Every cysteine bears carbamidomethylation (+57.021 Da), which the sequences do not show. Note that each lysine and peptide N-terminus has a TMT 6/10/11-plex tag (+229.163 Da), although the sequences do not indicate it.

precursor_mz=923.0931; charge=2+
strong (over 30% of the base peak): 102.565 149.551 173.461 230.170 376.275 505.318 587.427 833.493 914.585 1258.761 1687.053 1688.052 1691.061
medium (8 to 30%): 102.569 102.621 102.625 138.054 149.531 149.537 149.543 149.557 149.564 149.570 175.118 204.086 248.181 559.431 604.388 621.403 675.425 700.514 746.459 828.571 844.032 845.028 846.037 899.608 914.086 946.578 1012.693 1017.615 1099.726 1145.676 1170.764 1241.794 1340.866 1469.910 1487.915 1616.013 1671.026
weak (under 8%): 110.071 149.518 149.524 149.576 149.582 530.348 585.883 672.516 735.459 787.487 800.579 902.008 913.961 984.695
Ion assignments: 376.28: y1, 505.32: y2, 604.39: y3, 675.43: y4, 746.46: y5, 833.49: y6, 946.58: y7, 1017.62: y8, 1145.68: y9, 1258.76: y10, 587.43: b1, 700.51: b2, 828.57: b3, 899.61: b4, 1012.69: b5, 1099.73: b6, 1170.76: b7, 585.88: b7++, 1241.79: b8, 621.40: b8++, 1340.87: b9, 1469.91: b10, 735.46: b10++, 559.43: a1, 672.52: a2, 800.58: a3, 984.70: a5, 914.09: prec-H2O++, 914.59: prec-NH3++, 230.17: intact tag
Peptide call: KLQALSAAVEK [almost certain, 99%]
Calculated mass: 1844.1704 Da; Share of listed intensity explained: 51%; Bond coverage: 10 of 10; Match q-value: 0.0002; From protein: Dynein regulatory complex subunit 4 (GAS8, O95995); Precursor neutral mass: 1844.172 Da; Residues whose order the peaks leave open: none

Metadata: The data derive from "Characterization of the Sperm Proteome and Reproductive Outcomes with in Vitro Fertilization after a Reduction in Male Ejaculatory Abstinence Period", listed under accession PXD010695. Organism(s): Homo sapiens. Sample conditions: material: sperm from semen; clinical group: normal. Proteins were digested with trypsin. Spectra were acquired by HCD fragmentation; the instrument was Orbitrap Fusion.